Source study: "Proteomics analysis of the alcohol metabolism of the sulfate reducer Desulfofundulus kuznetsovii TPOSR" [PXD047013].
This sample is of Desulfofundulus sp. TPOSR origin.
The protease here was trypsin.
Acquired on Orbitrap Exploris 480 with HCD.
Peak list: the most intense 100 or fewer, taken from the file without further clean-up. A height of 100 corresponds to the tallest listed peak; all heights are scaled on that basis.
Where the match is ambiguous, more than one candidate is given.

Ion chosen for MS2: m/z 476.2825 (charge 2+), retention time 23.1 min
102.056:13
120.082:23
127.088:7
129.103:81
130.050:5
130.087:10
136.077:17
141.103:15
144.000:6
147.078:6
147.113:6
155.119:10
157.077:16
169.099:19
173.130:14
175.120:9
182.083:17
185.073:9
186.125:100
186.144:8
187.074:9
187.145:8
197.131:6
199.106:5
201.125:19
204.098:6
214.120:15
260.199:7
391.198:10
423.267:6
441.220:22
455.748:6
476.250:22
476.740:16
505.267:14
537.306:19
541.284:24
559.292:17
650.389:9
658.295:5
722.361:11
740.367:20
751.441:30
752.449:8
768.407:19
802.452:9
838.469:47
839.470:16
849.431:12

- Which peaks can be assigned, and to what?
  147.113: y1 +K, 260.199: y2 +L, 423.267: y3 +Y, 537.306: y4 +N, 650.389: y5 +I, 751.441: y6 +T, 838.469: y7 +S, 201.125: b2 +LS, 129.103: y1-H2O, 130.087: y1-NH3, 173.130: a2, 391.198: internal INY, 136.077: imm. Y, 752.449: y6 iso1, 839.470: y7 iso1

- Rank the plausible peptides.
  #1 LSTINYLK (99%)